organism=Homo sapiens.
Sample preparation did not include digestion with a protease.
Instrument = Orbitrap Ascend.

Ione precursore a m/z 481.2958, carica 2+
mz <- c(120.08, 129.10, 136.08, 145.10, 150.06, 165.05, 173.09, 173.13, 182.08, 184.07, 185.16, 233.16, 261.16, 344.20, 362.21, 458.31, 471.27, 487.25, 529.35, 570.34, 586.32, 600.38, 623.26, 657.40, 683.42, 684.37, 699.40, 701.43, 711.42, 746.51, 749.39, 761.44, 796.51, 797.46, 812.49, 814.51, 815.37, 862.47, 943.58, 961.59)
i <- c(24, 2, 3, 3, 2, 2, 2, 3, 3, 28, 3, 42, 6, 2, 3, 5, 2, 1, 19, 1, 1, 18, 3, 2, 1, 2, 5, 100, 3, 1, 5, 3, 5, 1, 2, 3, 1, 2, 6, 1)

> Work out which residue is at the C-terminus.
Leucine or isoleucine (L/I).

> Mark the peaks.
458.31 y4, 529.35 y5 +A, 600.38 y6 +A, 701.43 y7 +T, 814.51 y8 +I, 261.16 b2 +FI, 362.21 b3 +T, 683.42 y7-H2O, 796.51 y8-H2O, 344.20 b3-H2O, 233.16 a2, 145.10 internal TA-CO, 173.09 internal TA, 120.08 Imm-F

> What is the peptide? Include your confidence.
FITAAARVL
Estimated confidence: firm, 99%